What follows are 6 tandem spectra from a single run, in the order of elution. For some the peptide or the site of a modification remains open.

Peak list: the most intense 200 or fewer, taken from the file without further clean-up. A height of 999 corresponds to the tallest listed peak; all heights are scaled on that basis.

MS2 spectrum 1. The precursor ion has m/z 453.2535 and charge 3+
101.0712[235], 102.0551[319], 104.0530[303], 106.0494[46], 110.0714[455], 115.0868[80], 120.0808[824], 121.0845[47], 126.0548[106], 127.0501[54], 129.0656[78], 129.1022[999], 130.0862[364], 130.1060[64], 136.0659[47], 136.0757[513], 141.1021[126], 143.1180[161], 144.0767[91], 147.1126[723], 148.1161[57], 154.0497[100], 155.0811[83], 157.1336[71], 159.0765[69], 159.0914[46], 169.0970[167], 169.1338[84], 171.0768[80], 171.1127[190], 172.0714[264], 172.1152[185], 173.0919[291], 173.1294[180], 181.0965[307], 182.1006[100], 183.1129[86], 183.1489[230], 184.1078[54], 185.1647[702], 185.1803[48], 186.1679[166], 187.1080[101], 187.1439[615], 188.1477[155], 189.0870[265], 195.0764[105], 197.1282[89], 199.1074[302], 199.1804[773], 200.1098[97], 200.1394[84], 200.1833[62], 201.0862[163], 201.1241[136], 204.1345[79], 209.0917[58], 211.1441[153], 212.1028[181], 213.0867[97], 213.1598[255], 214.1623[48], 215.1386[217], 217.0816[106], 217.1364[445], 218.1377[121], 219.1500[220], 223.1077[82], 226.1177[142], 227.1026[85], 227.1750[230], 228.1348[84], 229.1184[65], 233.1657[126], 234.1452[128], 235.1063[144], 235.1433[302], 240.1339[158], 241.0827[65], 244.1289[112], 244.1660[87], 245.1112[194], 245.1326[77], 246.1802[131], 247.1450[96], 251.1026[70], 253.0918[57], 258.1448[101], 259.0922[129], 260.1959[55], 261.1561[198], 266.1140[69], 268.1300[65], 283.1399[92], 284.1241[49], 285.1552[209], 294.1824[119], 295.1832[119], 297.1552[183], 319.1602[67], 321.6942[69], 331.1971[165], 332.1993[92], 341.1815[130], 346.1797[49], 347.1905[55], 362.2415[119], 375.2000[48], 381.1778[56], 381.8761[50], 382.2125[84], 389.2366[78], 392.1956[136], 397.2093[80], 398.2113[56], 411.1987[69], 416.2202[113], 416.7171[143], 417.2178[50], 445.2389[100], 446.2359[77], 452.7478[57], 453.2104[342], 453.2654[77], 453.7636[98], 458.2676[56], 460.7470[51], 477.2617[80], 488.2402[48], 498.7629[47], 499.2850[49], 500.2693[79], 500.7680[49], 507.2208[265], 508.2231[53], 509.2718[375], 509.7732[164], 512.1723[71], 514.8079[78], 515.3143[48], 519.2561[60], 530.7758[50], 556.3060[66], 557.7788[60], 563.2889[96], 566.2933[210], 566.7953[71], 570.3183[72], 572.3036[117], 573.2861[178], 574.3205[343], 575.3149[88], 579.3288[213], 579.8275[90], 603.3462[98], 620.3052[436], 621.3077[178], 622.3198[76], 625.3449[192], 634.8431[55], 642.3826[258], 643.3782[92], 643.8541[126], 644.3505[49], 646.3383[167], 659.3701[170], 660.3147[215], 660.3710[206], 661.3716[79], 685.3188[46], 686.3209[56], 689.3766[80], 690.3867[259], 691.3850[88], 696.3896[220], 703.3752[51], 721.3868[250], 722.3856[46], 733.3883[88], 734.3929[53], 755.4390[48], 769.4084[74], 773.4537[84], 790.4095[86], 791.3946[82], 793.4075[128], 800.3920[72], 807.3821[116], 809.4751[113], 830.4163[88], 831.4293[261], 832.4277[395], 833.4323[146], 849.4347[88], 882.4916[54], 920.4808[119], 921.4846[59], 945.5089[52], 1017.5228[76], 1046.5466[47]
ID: IINPAQFPDKSK, probability 99%
PTMs: none
Theoretical neutral mass: 1356.7402 Da
Species: Homo sapiens
Order not fixed by the main ion series: A5-Q6
Peaks accounted for:
147.11	y1
234.15	y2
362.24	y3
477.26	y4
574.32	y5
721.39	y6
920.48	y8
460.75	y8(2+)
509.27	y9(2+)
566.29	y10(2+)
227.18	b2
129.10	y1-H2O
130.09	y1-NH3
556.31	y5-H2O
703.38	y6-H2O
831.43	y7-H2O
832.43	y7-NH3
416.22	y7-H2O(2+)
416.72	y7-NH3(2+)
500.27	y9-H2O(2+)
557.78	y10-NH3(2+)
199.18	a2
283.14	NPA internal
297.16	PAQ internal
341.18	PDK internal
411.20	NPAQ internal
101.07	immonium Q
120.08	immonium F
121.08	immonium F iso1
130.11	y1-H2O iso1
148.12	y1 iso1
200.18	a2 iso1
417.22	y7-NH3(2+) iso1
500.77	y9-H2O(2+) iso1
509.77	y9(2+) iso1
566.80	y10(2+) iso1
722.39	y6 iso1
833.43	y7-NH3 iso1
921.48	y8 iso1

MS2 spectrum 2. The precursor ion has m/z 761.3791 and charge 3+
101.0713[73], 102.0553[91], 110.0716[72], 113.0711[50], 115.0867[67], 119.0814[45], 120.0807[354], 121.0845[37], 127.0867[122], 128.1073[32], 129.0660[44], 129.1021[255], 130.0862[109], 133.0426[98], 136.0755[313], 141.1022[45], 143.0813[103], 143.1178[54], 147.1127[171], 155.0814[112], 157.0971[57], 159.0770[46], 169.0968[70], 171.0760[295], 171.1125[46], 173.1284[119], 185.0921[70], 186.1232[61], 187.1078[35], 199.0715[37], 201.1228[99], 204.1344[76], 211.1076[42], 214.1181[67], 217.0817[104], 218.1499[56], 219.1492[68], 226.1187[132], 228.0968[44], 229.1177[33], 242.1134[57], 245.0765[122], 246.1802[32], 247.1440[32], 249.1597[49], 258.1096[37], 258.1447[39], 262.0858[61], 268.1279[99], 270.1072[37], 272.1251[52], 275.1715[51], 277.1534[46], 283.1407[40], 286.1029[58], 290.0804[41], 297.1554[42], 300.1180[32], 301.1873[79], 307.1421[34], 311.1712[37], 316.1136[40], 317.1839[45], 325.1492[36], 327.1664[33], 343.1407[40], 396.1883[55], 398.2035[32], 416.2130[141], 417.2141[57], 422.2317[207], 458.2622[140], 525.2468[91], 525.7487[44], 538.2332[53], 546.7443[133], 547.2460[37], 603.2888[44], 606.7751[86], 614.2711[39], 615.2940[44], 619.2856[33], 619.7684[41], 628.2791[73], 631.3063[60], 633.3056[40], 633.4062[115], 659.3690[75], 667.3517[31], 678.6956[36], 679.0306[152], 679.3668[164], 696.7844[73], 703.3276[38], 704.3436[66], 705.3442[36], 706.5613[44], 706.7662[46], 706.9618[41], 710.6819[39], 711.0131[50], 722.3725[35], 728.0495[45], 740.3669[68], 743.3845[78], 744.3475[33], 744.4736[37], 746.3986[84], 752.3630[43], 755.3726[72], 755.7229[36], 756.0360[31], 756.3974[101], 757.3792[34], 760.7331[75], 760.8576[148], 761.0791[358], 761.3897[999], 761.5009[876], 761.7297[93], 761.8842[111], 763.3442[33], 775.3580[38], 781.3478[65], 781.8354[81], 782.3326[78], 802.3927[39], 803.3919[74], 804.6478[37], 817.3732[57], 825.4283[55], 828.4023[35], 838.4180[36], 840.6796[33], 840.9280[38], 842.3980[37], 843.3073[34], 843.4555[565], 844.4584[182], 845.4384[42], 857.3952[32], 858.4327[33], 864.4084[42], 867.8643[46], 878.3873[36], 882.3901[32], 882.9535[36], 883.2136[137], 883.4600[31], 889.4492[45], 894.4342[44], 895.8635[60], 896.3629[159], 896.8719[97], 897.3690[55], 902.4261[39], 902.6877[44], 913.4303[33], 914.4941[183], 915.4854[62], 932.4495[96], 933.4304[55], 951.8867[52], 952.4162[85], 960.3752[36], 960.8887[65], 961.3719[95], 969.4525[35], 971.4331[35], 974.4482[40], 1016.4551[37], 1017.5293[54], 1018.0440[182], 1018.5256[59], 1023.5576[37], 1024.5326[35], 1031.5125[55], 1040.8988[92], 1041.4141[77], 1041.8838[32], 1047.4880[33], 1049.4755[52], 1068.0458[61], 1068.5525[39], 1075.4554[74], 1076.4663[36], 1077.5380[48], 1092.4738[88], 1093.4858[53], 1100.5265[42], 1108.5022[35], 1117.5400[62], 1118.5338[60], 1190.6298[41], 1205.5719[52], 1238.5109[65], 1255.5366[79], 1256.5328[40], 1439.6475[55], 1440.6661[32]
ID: VAFRDC(cam)EGR(cit)YLAPSGPSGTLK, probability 40%; anything else, probability 60%
Peaks accounted for:
147.11	y1
659.37	y7
746.40	y8
843.46	y9
422.23	y9(2+)
914.49	y10
1190.63	y12
171.11	b2
878.39	b7
1092.47	b9
546.74	b9(2+)
1255.54	b10
628.28	b10(2+)
1439.65	b12
129.10	y1-H2O
130.09	y1-NH3
201.12	y4-NH3(2+)
825.43	y9-H2O
838.42	y16-H2O(2+)
974.45	y18-NH3(2+)
1047.49	y19-H2O(2+)
1075.46	b9-NH3
538.23	b9-NH3(2+)
1238.51	b10-NH3
619.77	b10-NH3(2+)
143.12	a2
755.37	p-H2O(3+)
242.11	PSG internal
102.06	immonium E
120.08	immonium F
133.04	immonium C(cam)
136.08	immonium Y
121.08	immonium F iso1
547.25	b9(2+) iso1
844.46	y9 iso1
1076.47	b9-NH3 iso1
1093.49	b9 iso1
1256.53	b10 iso1

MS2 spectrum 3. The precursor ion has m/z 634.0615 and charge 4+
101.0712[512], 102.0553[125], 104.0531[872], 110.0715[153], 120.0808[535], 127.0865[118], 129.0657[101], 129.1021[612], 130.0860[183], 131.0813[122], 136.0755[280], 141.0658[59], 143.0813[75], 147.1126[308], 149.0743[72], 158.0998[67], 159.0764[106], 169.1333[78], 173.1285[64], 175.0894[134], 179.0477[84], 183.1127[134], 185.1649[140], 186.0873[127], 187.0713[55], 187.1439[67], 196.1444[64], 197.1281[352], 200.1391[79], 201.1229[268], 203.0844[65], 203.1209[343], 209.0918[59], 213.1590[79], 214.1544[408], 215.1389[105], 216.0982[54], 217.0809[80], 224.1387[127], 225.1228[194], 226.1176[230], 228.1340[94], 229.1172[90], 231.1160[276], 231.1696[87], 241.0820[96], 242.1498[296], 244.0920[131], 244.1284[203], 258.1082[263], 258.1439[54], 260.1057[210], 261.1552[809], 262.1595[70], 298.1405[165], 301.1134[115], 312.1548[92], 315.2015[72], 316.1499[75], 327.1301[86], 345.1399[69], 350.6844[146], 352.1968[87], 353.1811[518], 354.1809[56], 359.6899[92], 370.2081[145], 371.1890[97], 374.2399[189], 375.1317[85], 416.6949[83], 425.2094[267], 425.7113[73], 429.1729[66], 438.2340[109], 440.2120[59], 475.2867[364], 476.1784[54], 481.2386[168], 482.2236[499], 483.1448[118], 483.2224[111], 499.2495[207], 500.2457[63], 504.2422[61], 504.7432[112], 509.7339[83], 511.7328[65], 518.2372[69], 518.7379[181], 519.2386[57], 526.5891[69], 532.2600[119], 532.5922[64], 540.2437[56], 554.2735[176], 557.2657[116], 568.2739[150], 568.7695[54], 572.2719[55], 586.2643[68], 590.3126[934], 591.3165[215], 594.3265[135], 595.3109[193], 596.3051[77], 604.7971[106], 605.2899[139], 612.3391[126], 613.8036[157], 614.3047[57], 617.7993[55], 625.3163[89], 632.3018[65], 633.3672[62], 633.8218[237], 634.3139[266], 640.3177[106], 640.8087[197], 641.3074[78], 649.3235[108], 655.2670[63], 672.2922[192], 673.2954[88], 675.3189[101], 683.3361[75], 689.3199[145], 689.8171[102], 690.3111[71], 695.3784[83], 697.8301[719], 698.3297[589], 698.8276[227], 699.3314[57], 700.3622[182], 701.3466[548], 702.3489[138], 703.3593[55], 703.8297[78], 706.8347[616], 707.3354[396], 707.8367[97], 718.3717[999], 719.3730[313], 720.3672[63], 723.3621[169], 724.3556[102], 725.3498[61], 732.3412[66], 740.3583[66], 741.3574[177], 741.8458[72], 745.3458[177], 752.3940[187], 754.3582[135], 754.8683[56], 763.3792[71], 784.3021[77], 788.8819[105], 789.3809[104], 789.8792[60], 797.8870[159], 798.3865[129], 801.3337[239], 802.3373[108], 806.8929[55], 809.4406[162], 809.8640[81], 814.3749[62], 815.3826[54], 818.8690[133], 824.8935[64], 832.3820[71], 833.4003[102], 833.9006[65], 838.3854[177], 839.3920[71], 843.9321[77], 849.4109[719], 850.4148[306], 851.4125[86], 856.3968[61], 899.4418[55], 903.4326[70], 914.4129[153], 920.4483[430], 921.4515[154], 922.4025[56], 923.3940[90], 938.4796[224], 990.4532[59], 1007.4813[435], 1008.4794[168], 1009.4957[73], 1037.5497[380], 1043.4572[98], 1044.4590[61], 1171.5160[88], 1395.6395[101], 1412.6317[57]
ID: QLQELEDKQNADISAMQDTINK at M+1, probability 99%
PTMs: none
Theoretical neutral mass: 2531.2173 Da
Species: Homo sapiens
Order not fixed by the main ion series: Q1-L2, E6-D7, K8-N10
Peaks accounted for:
147.11	y1
261.16	y2
131.08	y2(2+)
374.24	y3
475.29	y4
590.31	y5
718.37	y6
359.69	y6(2+)
849.41	y7
425.21	y7(2+)
920.45	y8
1007.48	y9
504.24	y9(2+)
242.15	b2
370.21	b3
499.25	b4
612.34	b5
856.40	b7
613.80	b10(2+)
649.32	b11(2+)
706.83	b12(2+)
763.38	b13(2+)
806.89	b14(2+)
129.10	y1-H2O
130.09	y1-NH3
244.13	y2-NH3
700.36	y6-H2O
701.35	y6-NH3
350.68	y6-H2O(2+)
832.38	y7-NH3
416.69	y7-NH3(2+)
990.45	y9-NH3
224.14	b2-H2O
225.12	b2-NH3
352.20	b3-H2O
353.18	b3-NH3
481.24	b4-H2O
482.22	b4-NH3
594.33	b5-H2O
595.31	b5-NH3
723.36	b6-H2O
724.36	b6-NH3
838.39	b7-H2O
604.80	b10-H2O(2+)
605.29	b10-NH3(2+)
640.32	b11-H2O(2+)
640.81	b11-NH3(2+)
1395.64	b12-NH3
697.83	b12-H2O(2+)
797.89	b14-H2O(2+)
833.40	b15-H2O(2+)
101.07	a1
214.15	a2
141.07	SA-H2O internal
159.08	SA internal
173.13	IS-CO internal
175.09	AM-CO internal
183.11	IS-H2O internal
186.09	NA internal
187.07	AD internal
187.14	TI-CO internal
197.13	TI-H2O internal
200.14	IN-CO internal
201.12	IS internal
203.08	AM internal
215.14	TI internal
216.10	QD-CO internal
217.08	DT internal
228.13	IN internal
229.12	DI internal
244.09	QD internal
258.11	QE internal
260.11	MQ internal
298.14	DIS-H2O internal
301.11	NAD internal
316.15	DIS internal
327.13	QDT-H2O internal
345.14	QDT internal
371.19	LQE internal
375.13	MQD internal
429.17	QNAD internal
476.18	MQDT internal
102.06	immonium E
104.05	immonium M
262.16	y2 iso1
354.18	b3-NH3 iso1
425.71	y7(2+) iso1
483.22	b4-NH3 iso1
504.74	y9(2+) iso1
591.32	y5 iso1
614.30	b10(2+) iso1
641.31	b11-NH3(2+) iso1
698.33	b12-H2O(2+) iso1
698.83	b12-H2O(2+) iso2
699.33	b12-H2O(2+) iso3
702.35	y6-NH3 iso1
707.34	b12(2+) iso1
707.84	b12(2+) iso2
719.37	y6 iso1
798.39	b14-H2O(2+) iso1
833.90	b15-H2O(2+) iso1
839.39	b7-H2O iso1
850.41	y7 iso1
851.41	y7 iso2
921.45	y8 iso1
1008.48	y9 iso1

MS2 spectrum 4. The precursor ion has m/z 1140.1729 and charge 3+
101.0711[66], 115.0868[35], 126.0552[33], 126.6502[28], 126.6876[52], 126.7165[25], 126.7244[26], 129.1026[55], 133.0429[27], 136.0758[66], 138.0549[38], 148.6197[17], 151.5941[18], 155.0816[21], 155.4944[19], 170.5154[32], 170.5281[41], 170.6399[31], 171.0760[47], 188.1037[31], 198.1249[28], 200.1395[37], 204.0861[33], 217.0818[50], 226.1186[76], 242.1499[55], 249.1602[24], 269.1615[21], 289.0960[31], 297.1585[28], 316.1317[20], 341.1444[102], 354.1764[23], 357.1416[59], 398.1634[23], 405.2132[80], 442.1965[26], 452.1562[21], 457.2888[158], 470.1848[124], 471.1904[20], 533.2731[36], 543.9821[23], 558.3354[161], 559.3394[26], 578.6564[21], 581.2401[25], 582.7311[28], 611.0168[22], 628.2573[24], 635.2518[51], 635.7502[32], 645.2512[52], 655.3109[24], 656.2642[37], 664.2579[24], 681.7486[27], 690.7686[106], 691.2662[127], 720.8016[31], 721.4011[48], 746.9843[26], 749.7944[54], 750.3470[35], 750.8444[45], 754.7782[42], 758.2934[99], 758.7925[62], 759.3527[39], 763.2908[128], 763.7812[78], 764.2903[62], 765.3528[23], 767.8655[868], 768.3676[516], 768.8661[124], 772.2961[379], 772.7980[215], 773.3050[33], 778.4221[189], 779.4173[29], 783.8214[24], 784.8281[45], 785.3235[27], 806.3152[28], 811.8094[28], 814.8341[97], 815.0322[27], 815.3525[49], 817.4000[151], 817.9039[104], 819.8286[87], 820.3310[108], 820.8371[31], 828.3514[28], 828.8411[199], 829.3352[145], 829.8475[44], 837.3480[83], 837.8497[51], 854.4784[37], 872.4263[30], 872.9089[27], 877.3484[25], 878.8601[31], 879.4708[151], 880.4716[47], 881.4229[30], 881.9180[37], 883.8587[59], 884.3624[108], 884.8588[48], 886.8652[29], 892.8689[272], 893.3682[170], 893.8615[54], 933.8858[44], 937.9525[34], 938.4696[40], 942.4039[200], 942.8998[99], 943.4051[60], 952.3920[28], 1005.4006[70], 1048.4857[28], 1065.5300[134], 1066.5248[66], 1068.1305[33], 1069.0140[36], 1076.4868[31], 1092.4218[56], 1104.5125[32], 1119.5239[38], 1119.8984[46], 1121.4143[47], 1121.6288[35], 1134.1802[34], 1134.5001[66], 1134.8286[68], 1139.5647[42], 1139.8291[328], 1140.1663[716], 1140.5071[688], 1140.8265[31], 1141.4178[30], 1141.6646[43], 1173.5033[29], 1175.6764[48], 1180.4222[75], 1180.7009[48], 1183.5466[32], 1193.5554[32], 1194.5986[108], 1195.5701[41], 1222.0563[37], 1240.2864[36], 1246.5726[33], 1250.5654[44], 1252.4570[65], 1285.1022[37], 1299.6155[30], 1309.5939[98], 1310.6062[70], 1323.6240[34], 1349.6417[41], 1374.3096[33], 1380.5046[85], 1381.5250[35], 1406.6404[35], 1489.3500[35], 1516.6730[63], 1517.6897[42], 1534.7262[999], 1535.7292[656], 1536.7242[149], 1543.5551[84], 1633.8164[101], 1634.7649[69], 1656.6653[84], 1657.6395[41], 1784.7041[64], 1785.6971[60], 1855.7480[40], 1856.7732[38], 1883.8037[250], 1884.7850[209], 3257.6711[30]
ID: SESC(cam)QQERSC(cam)QYLQVPQDEWTGYTPRGK at M+1, probability 99%
PTMs: carbamidomethylation on C4 and carbamidomethylation on C10
Theoretical neutral mass: 3416.5150 Da
Species: Homo sapiens
Order not fixed by the main ion series: S1-E2, S3-Q6, P16-Q17, P25-K28
Peaks accounted for:
457.29	y4
558.34	y5
721.40	y6
778.42	y7
879.47	y8
1065.53	y9
533.27	y9(2+)
1194.60	y10
1309.59	y11
655.31	y11(2+)
1534.73	y13
767.87	y13(2+)
1633.82	y14
817.40	y14(2+)
881.42	y15(2+)
1285.10	y21(2+)
1349.64	y22(2+)
217.08	b2
1005.40	b8
1092.42	b9
1252.46	b10
1380.50	b11
690.77	b11(2+)
772.30	b12(2+)
1656.67	b13
828.84	b13(2+)
1784.70	b14
892.87	b14(2+)
1883.80	b15
942.40	b15(2+)
129.10	y1-H2O
759.35	y13-NH3(2+)
872.43	y15-H2O(2+)
872.91	y15-NH3(2+)
681.75	b11-H2O(2+)
763.29	b12-H2O(2+)
763.78	b12-NH3(2+)
819.83	b13-H2O(2+)
820.33	b13-NH3(2+)
883.86	b14-H2O(2+)
884.36	b14-NH3(2+)
933.89	b15-NH3(2+)
1134.18	p-NH3(3+)
198.12	PQ-CO internal
226.12	PQ internal
242.15	LQ internal
289.10	C(cam)Q internal
341.14	PQD internal
405.21	QYL internal
452.16	C(cam)QY internal
470.18	PQDE internal
656.26	PQDEW internal
101.07	immonium Q
133.04	immonium C(cam)
136.08	immonium Y
471.19	PQDE internal iso1
559.34	y5 iso1
691.27	b11(2+) iso1
768.37	y13(2+) iso1
768.87	y13(2+) iso2
772.80	b12(2+) iso1
773.31	b12(2+) iso2
817.90	y14(2+) iso1
820.84	b13-NH3(2+) iso1
829.34	b13(2+) iso1
880.47	y8 iso1
881.92	y15(2+) iso1
884.86	b14-NH3(2+) iso1
893.37	b14(2+) iso1
942.90	b15(2+) iso1
943.41	b15(2+) iso2
1066.52	y9 iso1
1310.61	y11 iso1
1535.73	y13 iso1
1536.72	y13 iso2
1785.70	b14 iso1

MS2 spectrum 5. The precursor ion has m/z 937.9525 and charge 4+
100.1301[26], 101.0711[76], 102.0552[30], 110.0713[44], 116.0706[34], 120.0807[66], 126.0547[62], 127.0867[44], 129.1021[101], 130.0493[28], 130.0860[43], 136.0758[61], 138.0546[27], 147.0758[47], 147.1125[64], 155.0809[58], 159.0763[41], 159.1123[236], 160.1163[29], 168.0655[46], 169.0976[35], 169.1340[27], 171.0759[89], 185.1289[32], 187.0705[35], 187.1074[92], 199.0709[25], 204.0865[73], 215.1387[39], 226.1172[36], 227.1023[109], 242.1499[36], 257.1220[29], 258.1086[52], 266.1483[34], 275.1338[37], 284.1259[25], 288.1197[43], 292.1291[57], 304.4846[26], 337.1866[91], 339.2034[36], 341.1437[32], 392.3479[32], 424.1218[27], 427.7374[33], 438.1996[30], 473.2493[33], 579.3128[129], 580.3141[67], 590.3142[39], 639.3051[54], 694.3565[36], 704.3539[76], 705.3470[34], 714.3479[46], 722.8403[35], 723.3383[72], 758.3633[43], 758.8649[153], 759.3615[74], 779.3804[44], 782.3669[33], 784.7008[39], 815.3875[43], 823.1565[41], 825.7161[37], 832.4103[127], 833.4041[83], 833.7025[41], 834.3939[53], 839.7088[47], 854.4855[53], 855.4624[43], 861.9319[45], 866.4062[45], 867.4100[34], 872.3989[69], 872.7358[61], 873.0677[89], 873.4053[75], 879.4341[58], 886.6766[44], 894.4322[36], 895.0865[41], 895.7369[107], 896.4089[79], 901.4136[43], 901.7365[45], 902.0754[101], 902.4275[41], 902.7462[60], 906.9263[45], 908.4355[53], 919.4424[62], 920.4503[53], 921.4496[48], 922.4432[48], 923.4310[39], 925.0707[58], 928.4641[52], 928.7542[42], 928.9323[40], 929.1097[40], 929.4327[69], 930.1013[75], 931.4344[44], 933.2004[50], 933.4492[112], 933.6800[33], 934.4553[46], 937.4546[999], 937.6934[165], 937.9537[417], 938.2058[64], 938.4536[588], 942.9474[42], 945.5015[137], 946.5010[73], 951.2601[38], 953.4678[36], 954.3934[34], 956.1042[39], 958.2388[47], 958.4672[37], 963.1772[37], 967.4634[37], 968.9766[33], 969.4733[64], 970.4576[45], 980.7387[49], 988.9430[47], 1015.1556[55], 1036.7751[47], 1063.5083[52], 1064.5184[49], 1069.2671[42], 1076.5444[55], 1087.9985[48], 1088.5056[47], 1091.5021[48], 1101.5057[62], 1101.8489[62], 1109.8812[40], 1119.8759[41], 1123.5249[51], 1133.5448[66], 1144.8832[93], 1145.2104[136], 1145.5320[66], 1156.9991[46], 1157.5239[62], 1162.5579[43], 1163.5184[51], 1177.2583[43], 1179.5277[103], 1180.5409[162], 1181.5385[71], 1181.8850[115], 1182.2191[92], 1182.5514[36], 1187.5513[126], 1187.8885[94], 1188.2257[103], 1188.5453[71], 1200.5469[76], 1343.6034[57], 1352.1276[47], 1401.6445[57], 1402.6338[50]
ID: SVQ(deam)EDWQHFPRYRTASQGPQTDSVIQNSENIK at M+2, probability 35%; SVQEDWQ(deam)HFPRYRTASQGPQTDSVIQNSENIK at M+2, probability 30%; SVQEDWQHFPRYRTASQ(deam)GPQTDSVIQNSENIK at M+2, probability 20%; anything else, probability 15%
Species: Homo sapiens
Peaks accounted for for the first candidate:
147.11	y1
590.31	y5
704.35	y6
832.41	y7
945.50	y8
473.25	y8(2+)
879.43	y16(2+)
958.47	y18(2+)
779.38	y21(3+)
1187.55	y30(3+)
187.11	b2
1088.00	b18(2+)
1200.55	b20(2+)
834.39	b21(3+)
1352.13	b23(2+)
901.74	b23(3+)
1401.64	b24(2+)
1015.16	b26(3+)
129.10	y1-H2O
130.09	y1-NH3
815.39	y7-NH3
928.46	y8-NH3
169.10	b2-H2O
942.95	b15-H2O(2+)
1343.60	b23-NH3(2+)
159.11	a2
933.20	p-NH3(4+)
101.07	immonium Q
102.06	immonium E
110.07	immonium H
120.08	immonium F
136.08	immonium Y
160.12	a2 iso1
902.08	b23(3+) iso1
933.45	p-NH3(4+) iso1
946.50	y8 iso1
1088.51	b18(2+) iso1
1187.89	y30(3+) iso1
1188.23	y30(3+) iso2

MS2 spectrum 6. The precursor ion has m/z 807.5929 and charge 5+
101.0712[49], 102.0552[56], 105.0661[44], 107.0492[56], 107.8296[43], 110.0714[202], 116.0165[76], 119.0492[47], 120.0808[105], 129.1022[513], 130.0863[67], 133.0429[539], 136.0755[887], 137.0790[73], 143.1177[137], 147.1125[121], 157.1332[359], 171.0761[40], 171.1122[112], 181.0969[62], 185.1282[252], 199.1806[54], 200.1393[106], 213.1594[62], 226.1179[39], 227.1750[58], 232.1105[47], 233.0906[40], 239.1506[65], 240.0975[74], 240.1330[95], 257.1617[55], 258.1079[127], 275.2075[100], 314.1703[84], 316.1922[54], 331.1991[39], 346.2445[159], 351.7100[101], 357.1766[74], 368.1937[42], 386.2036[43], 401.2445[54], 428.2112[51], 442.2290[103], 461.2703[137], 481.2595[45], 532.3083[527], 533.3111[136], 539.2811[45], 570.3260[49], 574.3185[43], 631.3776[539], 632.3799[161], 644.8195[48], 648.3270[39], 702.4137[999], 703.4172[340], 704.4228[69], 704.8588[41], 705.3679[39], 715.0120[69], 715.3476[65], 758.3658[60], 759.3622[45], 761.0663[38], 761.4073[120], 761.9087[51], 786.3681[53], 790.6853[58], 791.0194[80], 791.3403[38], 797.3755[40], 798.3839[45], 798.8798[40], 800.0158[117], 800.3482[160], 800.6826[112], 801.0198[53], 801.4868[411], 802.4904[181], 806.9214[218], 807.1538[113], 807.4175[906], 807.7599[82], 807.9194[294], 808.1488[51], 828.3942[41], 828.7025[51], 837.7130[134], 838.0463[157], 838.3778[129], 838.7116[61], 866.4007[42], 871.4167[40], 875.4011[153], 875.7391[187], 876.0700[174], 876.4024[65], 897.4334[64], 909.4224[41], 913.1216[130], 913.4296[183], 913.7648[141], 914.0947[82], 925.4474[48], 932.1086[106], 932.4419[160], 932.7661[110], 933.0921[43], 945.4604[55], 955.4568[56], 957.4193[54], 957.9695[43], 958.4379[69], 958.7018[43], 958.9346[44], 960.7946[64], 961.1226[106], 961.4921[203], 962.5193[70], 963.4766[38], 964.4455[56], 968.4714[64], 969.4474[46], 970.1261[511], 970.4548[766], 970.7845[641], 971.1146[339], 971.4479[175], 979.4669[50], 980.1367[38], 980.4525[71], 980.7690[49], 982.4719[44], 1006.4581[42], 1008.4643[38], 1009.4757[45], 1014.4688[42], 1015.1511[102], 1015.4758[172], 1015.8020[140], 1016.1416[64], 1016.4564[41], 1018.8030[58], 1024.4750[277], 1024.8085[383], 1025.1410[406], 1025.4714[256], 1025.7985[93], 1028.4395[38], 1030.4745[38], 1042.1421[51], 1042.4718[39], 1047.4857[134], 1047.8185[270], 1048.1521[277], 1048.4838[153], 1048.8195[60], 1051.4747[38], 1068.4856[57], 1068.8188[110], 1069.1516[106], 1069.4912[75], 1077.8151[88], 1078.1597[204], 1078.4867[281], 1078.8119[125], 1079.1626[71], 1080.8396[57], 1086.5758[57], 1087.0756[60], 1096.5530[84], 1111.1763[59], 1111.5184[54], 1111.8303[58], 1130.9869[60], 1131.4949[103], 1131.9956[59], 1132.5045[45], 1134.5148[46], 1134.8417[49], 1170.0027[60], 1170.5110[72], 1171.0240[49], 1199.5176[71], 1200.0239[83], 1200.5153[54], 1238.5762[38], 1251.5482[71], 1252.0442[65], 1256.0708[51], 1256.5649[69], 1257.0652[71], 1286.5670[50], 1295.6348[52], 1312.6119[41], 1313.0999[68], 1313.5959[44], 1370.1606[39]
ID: ALEQKPDDAQYYC(cam)QRAYC(cam)HILLGNYC(cam)VAVADAKK at M+2, probability 99%
PTMs: carbamidomethylation on C13, carbamidomethylation on C18 and carbamidomethylation on C26
Theoretical neutral mass: 4030.9128 Da
Species: Homo sapiens
Order not fixed by the main ion series: A1-L2, P6-D8, Y11-A16, Y17-C18
Peaks accounted for:
147.11	y1
275.21	y2
346.24	y3
461.27	y4
532.31	y5
631.38	y6
316.19	y6(2+)
702.41	y7
351.71	y7(2+)
801.49	y8
401.24	y8(2+)
481.26	y9(2+)
1295.63	y12
648.33	y12(2+)
704.86	y13(2+)
761.41	y14(2+)
979.47	y24(3+)
185.13	b2
314.17	b3
442.23	b4
570.33	b5
897.43	b8
968.47	b9
969.45	b16(2+)
1130.99	b18(2+)
1199.52	b19(2+)
800.02	b19(3+)
1256.07	b20(2+)
837.71	b20(3+)
1312.61	b21(2+)
875.40	b21(3+)
932.11	b23(3+)
970.13	b24(3+)
1024.48	b25(3+)
1077.82	b26(3+)
1134.51	b28(3+)
129.10	y1-H2O
130.09	y1-NH3
157.13	a2
143.12	LG-CO internal
171.11	LG internal
199.18	IL-CO internal
200.14	AK internal
227.18	IL internal
240.10	EQ-H2O internal
257.16	QK internal
258.11	EQ internal
357.18	AVAD internal
368.19	EQK-H2O internal
386.20	EQK internal
101.07	immonium Q
102.06	immonium E
110.07	immonium H
133.04	immonium C(cam)
136.08	immonium Y
137.08	immonium Y iso1
533.31	y5 iso1
632.38	y6 iso1
703.42	y7 iso1
704.42	y7 iso2
761.91	y14(2+) iso1
800.35	b19(3+) iso1
800.68	b19(3+) iso2
801.02	b19(3+) iso3
802.49	y8 iso1
838.05	b20(3+) iso1
838.38	b20(3+) iso2
838.71	b20(3+) iso3
875.74	b21(3+) iso1
876.07	b21(3+) iso2
876.40	b21(3+) iso3
932.44	b23(3+) iso1
970.45	b24(3+) iso1
970.78	b24(3+) iso2
971.11	b24(3+) iso3
1024.81	b25(3+) iso1
1025.14	b25(3+) iso2
1025.47	b25(3+) iso3
1131.49	b18(2+) iso1
1132.00	b18(2+) iso2
1132.50	b18(2+) iso3
1134.84	b28(3+) iso1
1200.02	b19(2+) iso1
1200.52	b19(2+) iso2
1256.56	b20(2+) iso1
1257.07	b20(2+) iso2

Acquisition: The sample was taken from Homo sapiens. Recorded for this sample: material: brain; extract: sarkosyl-insoluble fraction; method: label-free LC-MS/MS, Q Exactive Plus. Digest: trypsin. Which fragmentation method? HCD.